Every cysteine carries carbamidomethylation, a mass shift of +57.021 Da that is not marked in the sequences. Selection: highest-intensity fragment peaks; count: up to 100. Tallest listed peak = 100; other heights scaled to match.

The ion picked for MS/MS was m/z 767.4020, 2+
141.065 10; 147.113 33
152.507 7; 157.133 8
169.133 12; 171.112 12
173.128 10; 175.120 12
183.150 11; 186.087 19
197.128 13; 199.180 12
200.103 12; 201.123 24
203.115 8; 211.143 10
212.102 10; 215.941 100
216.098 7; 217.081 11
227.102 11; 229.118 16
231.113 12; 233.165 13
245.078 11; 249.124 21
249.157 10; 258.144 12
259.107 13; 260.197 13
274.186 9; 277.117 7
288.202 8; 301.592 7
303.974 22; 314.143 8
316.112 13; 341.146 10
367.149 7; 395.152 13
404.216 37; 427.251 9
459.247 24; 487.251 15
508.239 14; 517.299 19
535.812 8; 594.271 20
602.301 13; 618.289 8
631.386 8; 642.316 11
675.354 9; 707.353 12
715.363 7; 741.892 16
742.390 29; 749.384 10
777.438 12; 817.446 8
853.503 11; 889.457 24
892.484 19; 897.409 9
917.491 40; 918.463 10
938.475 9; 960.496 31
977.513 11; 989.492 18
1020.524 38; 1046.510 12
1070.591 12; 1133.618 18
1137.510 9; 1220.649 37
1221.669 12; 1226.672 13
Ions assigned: 147.113 (y1 +K), 404.216 (y4 +GAE), 517.299 (y5 +I), 777.438 (y7 +FL), 892.484 (y8 +D), 1020.524 (y9 +Q), 1133.618 (y10 +L), 1220.649 (y11 +S), 186.087 (b3 +GGA), 314.143 (b4 +Q), 642.316 (b7 +SLQ), 258.144 (y2-H2O)
Proposed sequence: GGAQSLQDFLIGAEK - 99%
Modifications: none
Formula: C67H108N18O23
Theoretical neutral mass: 1532.7835 Da
Mass error: +3.9 ppm
Share of listed intensity explained: 22%
Cleavages seen: 9 of 14
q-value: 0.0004
Observed mass: 1532.789 Da
Order not fixed by the main ion series: G1-A3, F9-L10, G12-E14

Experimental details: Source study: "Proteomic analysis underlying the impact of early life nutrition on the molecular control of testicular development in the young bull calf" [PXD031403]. Species sampled: Bos taurus. Conditions of this sample: material: testes parenchyma. For digestion, trypsin was used. Instrument = Q Exactive; fragmentation = HCD.